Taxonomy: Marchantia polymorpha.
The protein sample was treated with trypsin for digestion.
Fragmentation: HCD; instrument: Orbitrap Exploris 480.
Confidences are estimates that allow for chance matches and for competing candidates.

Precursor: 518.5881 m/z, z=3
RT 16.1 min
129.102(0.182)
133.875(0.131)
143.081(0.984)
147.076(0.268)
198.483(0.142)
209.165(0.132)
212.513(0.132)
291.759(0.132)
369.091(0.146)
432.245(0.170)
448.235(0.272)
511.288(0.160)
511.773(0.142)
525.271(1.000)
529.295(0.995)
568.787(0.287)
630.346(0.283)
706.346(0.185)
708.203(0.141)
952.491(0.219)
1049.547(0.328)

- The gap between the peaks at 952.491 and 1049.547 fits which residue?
  The observed gap, 97.056, agrees with the residue mass of proline (P), 97.053.

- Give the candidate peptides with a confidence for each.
  AASSTSPGHQTPPSTK
Estimated probability: 99%
Alternative assignments: none close

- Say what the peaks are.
  y1-H2O at 129.102; b2 at 143.081; y4 at 432.245; y8²⁺ at 448.235; y5-H2O at 511.288; y10²⁺ at 525.271; y5 at 529.295; y11²⁺ at 568.787; y6 at 630.346; y14²⁺ at 706.346; y9 at 952.491; y10 at 1049.547